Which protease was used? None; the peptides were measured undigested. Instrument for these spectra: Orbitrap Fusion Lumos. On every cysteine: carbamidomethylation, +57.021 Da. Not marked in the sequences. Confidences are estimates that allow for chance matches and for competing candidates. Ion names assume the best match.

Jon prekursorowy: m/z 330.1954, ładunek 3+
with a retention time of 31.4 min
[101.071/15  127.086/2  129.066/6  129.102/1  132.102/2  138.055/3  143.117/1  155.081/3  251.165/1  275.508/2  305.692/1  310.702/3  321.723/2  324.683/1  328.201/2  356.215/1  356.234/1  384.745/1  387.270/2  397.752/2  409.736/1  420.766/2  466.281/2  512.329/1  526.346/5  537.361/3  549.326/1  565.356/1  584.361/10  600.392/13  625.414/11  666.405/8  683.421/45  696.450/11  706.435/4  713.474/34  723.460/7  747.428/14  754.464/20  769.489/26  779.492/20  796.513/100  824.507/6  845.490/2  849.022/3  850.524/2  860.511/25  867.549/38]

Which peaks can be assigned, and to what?
132.102	y1
387.270	y3
321.723	y5++
713.474	y6
860.511	y7
466.281	y8++
129.066	b2
526.346	y4-NH3
625.414	y5-NH3
696.450	y6-NH3
796.513	y7-CH4SO
867.549	y8-CH4SO
101.071	a2

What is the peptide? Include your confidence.
1. GAM[Oxidation]AVRRVL (confident, 99%)

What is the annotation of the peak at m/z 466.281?
Ion: y8++. m/z: 466.281. Corresponds to the last 8 residues (AMAVRRVL), charge 2+.

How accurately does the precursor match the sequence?
Error -0.4 ppm vs. calculated m/z 330.1955.

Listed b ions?
b2.

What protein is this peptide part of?
T-complex protein 1 subunit alpha (TCP1, P17987), residues 304 to 312.